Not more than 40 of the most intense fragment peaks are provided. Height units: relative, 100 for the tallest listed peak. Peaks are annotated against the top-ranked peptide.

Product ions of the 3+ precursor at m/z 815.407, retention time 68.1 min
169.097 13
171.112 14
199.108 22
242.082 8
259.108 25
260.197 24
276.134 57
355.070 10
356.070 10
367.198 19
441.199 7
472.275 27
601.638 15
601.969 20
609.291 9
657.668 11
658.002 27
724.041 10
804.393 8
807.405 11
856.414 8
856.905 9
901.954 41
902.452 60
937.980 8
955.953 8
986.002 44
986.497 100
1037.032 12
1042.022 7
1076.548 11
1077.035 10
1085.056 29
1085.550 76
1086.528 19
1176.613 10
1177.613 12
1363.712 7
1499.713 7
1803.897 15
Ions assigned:
y2	260.197
y4	472.275
y11	1176.613
y17++	901.954
y19++	986.002
y21++	1085.056
b2	276.134
y21-NH3++	1076.548
b2-NH3	259.108
int PTPA	367.198
int PVED	441.199
int PAPVED	609.291
y17++ isotope	902.452
y19++ isotope	986.497
y11 isotope	1177.613
Call: FQPTPAPVEDSVSSTTEAKPDLK 90%
Formula: C107H170N26O39; Monoisotopic mass: 2443.2118 Da; Explained intensity: 56%

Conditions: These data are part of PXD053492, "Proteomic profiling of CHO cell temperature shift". Sample: Cricetulus griseus. Sample conditions: strain: CHO-K1 (monoclonal antibody producing); material: cells; medium: SFM-II; treatment: 37 °C (no shift). Cleaved with trypsin. The peptide ions were fragmented by HCD; the mass spectrometer was Orbitrap Eclipse.